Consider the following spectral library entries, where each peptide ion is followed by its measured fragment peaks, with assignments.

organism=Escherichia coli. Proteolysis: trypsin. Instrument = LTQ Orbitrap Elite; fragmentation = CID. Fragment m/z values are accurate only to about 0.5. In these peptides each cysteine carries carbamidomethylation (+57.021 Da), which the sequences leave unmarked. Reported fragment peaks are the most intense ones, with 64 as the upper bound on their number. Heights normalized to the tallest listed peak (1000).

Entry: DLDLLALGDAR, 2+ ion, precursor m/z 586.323
> 201.0 <101> <a2>
> 228.9 <50>
> 246.1 <125> <y2>
> 341.1 <177>
> 344.2 <141> <b3>
> 361.1 <176> <y3>
> 418.1 <649> <y4>
> 419.0 <72> <y4 isotope>
> 430.1 <351>
> 431.2 <57>
> 435.1 <741>
> 436.2 <73>
> 437.2 <39>
> 439.1 <38> <b4-H2O>
> 454.2 <158>
> 456.1 <58>
> 457.0 <195> <b4>
> 471.2 <39>
> 474.1 <52>
> 480.2 <37>
> 529.3 <41>
> 531.2 <187> <y5>
> 532.3 <36> <y5 isotope>
> 539.2 <86>
> 542.2 <77> <a5>
> 548.2 <307>
> 549.2 <79>
> 550.3 <66>
> 552.2 <37> <b5-H2O>
> 557.0 <80>
> 567.3 <832>
> 568.2 <204>
> 569.1 <67>
> 570.2 <255> <b5>
> 571.2 <49> <b5 isotope>
> 577.2 <56> <p-H2O 2+>
> 602.2 <346> <y6>
> 603.2 <98> <y6 isotope>
> 605.2 <1000>
> 606.3 <258>
> 607.3 <74>
> 613.8 <80>
> 624.3 <179>
> 625.3 <49>
> 641.1 <185> <b6>
> 642.3 <79> <b6 isotope>
> 643.2 <87>
> 650.1 <52>
> 698.3 <66> <y7-NH3>
> 715.3 <176> <y7>
> 716.6 <49>
> 718.3 <176>
> 719.4 <81>
> 737.4 <304>
> 738.6 <82>
> 754.3 <350> <b7>
> 755.4 <139> <b7 isotope>
> 757.4 <64>
> 772.3 <46>
> 783.9 <42>
> 811.4 <92> <b8>
> 831.4 <91>
> 832.6 <36>
> 943.3 <61>
Assignment confidence: 0.99

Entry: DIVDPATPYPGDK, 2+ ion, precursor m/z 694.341
> 201.1 <139> <a2>
> 229.0 <244> <b2>
> 275.9 <133>
> 294.0 <169>
> 298.1 <73>
> 305.0 <302>
> 306.1 <69>
> 328.1 <111> <b3>
> 404.1 <447>
> 405.2 <57>
> 416.1 <266> <y4>
> 443.1 <270> <b4>
> 473.4 <149> <y9 2+>
> 509.2 <91>
> 512.2 <55> <a5>
> 517.2 <248>
> 532.4 <55>
> 569.1 <60>
> 570.1 <208>
> 571.4 <57>
> 578.4 <229>
> 580.2 <74> <y11 2+>
> 581.1 <82>
> 587.3 <321>
> 611.1 <86> <b6>
> 617.3 <279>
> 618.3 <165>
> 637.9 <130>
> 641.2 <130>
> 657.3 <55>
> 659.3 <79> <y6-NH3>
> 667.1 <60>
> 668.2 <67>
> 674.2 <75>
> 675.8 <77>
> 676.6 <1000>
> 685.1 <336> <p-H2O 2+>
> 703.3 <143>
> 712.2 <116> <b7>
> 713.1 <66> <b7 isotope>
> 719.2 <71>
> 745.3 <85>
> 769.3 <201>
> 770.2 <186>
> 771.3 <56>
> 816.3 <120>
> 817.2 <84>
> 945.3 <471> <y9>
> 946.3 <245> <y9 isotope>
> 972.4 <204> <b9>
> 973.3 <85> <b9 isotope>
> 1015.3 <56>
> 1047.4 <69>
> 1060.4 <279> <y10>
> 1061.2 <111> <y10 isotope>
> 1072.4 <213>
> 1073.6 <104>
> 1083.5 <63>
> 1092.4 <120>
> 1093.4 <176>
> 1110.5 <112>
> 1159.2 <96>
> 1173.4 <208>
> 1174.4 <101>
Assignment confidence: 0.90

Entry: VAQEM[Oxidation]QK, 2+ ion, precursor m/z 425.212
> 129.1 <98> <y1-H2O>
> 130.1 <40>
> 143.1 <403> <a2>
> 146.9 <82> <y1>
> 170.9 <831> <b2>
> 172.1 <47>
> 175.0 <56>
> 195.0 <60>
> 200.1 <51>
> 240.1 <30>
> 246.1 <33>
> 251.1 <43>
> 256.9 <34>
> 258.1 <96> <y2-NH3>
> 259.1 <30>
> 275.1 <94> <y2>
> 299.1 <302> <b3>
> 300.2 <33>
> 308.0 <74>
> 310.0 <39>
> 322.9 <43>
> 326.0 <171>
> 326.9 <76>
> 327.8 <138>
> 328.9 <37>
> 331.3 <310>
> 340.1 <667> <y5 2+>
> 340.8 <105>
> 344.9 <47>
> 347.0 <99>
> 354.0 <30>
> 358.2 <41>
> 359.1 <190>
> 360.0 <310>
> 361.0 <100>
> 364.9 <63>
> 375.5 <142> <y6 2+>
> 376.2 <75>
> 377.0 <48>
> 379.1 <39>
> 380.9 <52>
> 382.0 <32>
> 387.8 <40>
> 389.0 <56>
> 393.2 <117>
> 397.1 <152>
> 406.1 <51>
> 407.1 <264>
> 408.1 <114>
> 415.4 <78>
> 416.9 <234>
> 534.1 <46> <y4-NH3>
> 551.1 <659> <y4>
> 552.1 <137> <y4 isotope>
> 575.1 <54> <b5>
> 615.3 <36>
> 662.2 <115> <y5-NH3>
> 678.4 <51>
> 679.2 <1000> <y5>
> 680.2 <368> <y5 isotope>
> 703.3 <41> <b6>
> 704.3 <50>
> 750.2 <230> <y6>
> 751.5 <79>
Assignment confidence: 0.99

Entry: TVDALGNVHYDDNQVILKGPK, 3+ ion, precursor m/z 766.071
> 286.1 <88>
> 298.0 <133> <b3-H2O>
> 301.0 <225> <y3>
> 302.9 <92>
> 316.0 <451> <b3>
> 317.1 <101>
> 342.6 <91>
> 360.1 <187>
> 365.1 <116>
> 369.2 <88> <b4-H2O>
> 383.1 <159>
> 387.2 <342> <b4>
> 399.2 <98>
> 411.2 <93> <y4-H2O>
> 430.1 <114>
> 431.4 <85>
> 454.1 <95> <b9 2+>
> 464.2 <114>
> 482.3 <539> <b5-H2O>
> 483.3 <107> <b5-H2O isotope>
> 500.4 <147> <b5>
> 539.3 <110> <b6-H2O>
> 542.4 <130> <y5>
> 556.2 <122> <y10 2+>
> 557.3 <102>
> 588.3 <121>
> 631.2 <514>
> 652.2 <126>
> 655.4 <224> <y6>
> 656.4 <133>
> 659.0 <84>
> 677.5 <94>
> 707.8 <112> <b13 2+>
> 708.5 <139>
> 721.0 <117>
> 747.3 <282>
> 748.2 <433>
> 749.4 <221>
> 753.3 <94> <b8-NH3>
> 754.3 <273> <y7>
> 755.5 <159> <y7 isotope>
> 756.5 <131>
> 758.0 <89>
> 801.5 <346>
> 870.4 <128> <y15 2+>
> 872.5 <130>
> 890.0 <99>
> 892.4 <201>
> 898.9 <466> <y16 2+>
> 899.6 <190>
> 907.4 <93> <b9>
> 963.6 <182>
> 996.6 <90> <y9>
> 1000.6 <97>
> 1005.9 <86>
> 1048.3 <320>
> 1048.9 <1000> <y19 2+>
> 1049.7 <335>
> 1052.4 <102>
> 1058.6 <90>
> 1100.2 <91>
> 1116.6 <87>
> 1185.4 <88> <b11>
> 1300.6 <111> <b12>
Assignment confidence: 0.99